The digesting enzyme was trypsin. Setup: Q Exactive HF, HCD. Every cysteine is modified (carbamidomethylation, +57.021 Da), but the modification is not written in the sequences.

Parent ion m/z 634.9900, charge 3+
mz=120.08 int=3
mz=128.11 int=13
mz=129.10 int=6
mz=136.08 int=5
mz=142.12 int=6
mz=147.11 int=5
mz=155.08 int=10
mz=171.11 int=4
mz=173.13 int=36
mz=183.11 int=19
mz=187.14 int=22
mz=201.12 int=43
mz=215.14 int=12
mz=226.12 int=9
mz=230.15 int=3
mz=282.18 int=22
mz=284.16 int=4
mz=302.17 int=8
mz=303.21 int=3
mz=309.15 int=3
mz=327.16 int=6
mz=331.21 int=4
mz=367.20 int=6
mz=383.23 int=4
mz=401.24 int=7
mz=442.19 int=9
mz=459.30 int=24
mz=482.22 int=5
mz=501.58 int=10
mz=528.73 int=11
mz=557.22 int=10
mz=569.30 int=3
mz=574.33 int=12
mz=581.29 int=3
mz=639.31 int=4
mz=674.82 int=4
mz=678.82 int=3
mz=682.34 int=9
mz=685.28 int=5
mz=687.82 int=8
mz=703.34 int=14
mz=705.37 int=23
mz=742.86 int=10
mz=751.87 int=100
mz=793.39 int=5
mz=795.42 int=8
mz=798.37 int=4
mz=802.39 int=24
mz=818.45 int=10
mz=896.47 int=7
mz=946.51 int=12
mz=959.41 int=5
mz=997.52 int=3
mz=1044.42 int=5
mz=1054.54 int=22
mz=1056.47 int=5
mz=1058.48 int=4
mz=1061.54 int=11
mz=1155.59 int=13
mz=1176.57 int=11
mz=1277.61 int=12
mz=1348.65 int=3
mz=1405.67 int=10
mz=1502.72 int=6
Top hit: VTVTPGATDDQIMDGVRK
Est. probability: 0.99
Modifications: none
Chemical formula: C79H135N23O29S
Monoisotopic mass: 1901.9517 Da
Precursor error: -1.8 ppm
Observed mass: 1901.948 Da
Residues the ladder does not order: V1-T2, G15-V16
Fragment matches: 129.10 = y1-H2O, 147.11 = y1, 155.08 = PG internal, 173.13 = a2, 183.11 = b2-H2O, 201.12 = b2, 226.12 = PGA internal, 230.15 = y4²⁺, 282.18 = b3-H2O, 284.16 = TVT-H2O internal, 302.17 = TVT internal, 303.21 = y2, 327.16 = TPGA internal, 383.23 = b4-H2O, 401.24 = b4, 442.19 = PGATD internal, 459.30 = y4, 557.22 = PGATDD internal, 574.33 = y5, 639.31 = y11²⁺, 674.82 = y12²⁺, 703.34 = y13²⁺, 705.37 = y6, 742.86 = y14-H2O²⁺, 751.87 = y14²⁺, 793.39 = y15-H2O²⁺, 802.39 = y15²⁺, 818.45 = y7, 946.51 = y8, 1061.54 = y9, 1176.57 = y10, 1277.61 = y11, 1348.65 = y12, 1405.67 = y13, 1502.72 = y14